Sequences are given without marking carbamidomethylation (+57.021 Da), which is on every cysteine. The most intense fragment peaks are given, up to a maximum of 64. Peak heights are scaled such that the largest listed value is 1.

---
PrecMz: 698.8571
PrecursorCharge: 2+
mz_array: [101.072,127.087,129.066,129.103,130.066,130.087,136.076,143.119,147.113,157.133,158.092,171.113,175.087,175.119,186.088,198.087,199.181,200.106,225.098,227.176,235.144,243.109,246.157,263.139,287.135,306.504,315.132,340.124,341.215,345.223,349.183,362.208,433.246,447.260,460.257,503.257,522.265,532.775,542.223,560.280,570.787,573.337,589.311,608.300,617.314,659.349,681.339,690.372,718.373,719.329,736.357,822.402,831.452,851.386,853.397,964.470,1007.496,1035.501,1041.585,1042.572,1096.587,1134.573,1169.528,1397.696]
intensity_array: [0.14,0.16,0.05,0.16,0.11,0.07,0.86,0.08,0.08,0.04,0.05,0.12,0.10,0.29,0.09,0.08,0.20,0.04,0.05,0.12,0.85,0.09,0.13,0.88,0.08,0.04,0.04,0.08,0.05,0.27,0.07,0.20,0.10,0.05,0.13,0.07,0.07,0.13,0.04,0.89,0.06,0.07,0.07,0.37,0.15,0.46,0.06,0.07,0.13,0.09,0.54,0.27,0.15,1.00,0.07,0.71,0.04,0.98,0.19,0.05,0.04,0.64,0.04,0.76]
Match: YVVALDQGTTSSR
Reliability: very high, 99%
Other candidates: none in contention
Error: +0.2 ppm
Intensity explained: 57%
Cleavages seen: 8 of 12
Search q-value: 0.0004
Organism: Pseudomonas aeruginosa
Observed mass: 1395.700 Da
Ions assigned: 101.07 = immonium Q; 136.08 = immonium Y; 143.12 = internal VA-CO; 158.09 = y1-NH3; 171.11 = internal VA; 175.12 = y1; 186.09 = internal QG; 235.14 = a2; 263.14 = b2; 287.14 = internal QGT; 349.18 = y3; 362.21 = b3; 433.25 = b4; 608.30 = y6; 719.33 = y7-NH3; 736.36 = y7; 851.39 = y8; 964.47 = y9; 1035.50 = y10; 1134.57 = y11

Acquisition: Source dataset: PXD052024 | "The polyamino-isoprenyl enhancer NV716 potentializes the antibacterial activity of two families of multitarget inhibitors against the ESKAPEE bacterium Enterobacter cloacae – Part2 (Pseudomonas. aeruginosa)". The sample was prepared from Pseudomonas aeruginosa BWHPSA046. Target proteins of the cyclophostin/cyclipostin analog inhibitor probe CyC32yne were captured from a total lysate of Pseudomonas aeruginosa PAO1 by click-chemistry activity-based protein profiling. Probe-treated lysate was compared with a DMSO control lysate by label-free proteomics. The sample: strain: PAO1; material: total cell lysate; extract: streptavidin enrichment of desthiobiotin-clicked proteins. Proteins were subjected to digestion with trypsin. For these measurements the instrument was Q Exactive Plus. Note that fragments of known charge are reported as if singly charged.